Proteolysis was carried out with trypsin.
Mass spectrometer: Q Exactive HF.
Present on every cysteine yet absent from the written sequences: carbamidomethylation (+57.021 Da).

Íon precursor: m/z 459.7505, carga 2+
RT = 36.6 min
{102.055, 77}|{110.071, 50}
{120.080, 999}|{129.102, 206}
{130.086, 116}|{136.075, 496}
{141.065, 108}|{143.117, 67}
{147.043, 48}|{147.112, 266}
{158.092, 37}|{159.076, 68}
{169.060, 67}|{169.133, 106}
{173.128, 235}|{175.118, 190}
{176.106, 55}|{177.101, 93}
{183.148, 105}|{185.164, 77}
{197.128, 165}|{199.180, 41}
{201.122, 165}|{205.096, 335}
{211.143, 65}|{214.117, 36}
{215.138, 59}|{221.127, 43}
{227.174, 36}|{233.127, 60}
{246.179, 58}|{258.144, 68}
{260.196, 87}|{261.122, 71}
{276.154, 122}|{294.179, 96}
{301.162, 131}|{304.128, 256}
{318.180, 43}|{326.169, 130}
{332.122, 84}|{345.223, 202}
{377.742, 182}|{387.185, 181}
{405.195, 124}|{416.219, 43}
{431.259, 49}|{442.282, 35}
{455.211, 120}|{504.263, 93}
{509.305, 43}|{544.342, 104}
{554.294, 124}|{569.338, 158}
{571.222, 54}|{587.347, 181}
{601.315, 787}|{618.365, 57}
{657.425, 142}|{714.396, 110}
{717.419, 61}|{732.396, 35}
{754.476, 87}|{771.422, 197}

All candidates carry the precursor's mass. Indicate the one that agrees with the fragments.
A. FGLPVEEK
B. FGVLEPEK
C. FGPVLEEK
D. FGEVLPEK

Option A. Matched b and y ions stand at 10 for A, 5 for B, 6 for C and 5 for D.

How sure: confident, 99%
Fragment annotation: 102.055 = imm. E; 120.080 = imm. F; 129.102 = y(1)-H2O; 130.086 = y(1)-NH3; 147.112 = y(1); 169.133 = internal PV-CO; 177.101 = a(2); 183.148 = internal LP-CO; 197.128 = internal PV; 205.096 = b(2); 211.143 = internal LP; 258.144 = y(2)-H2O; 276.154 = y(2); 301.162 = y(5) 2+; 318.180 = b(3); 326.169 = internal PVE; 387.185 = y(3)-H2O; 405.195 = y(3); 455.211 = internal PVEE; 504.263 = y(4); 601.315 = y(5); 714.396 = y(6); 771.422 = y(7)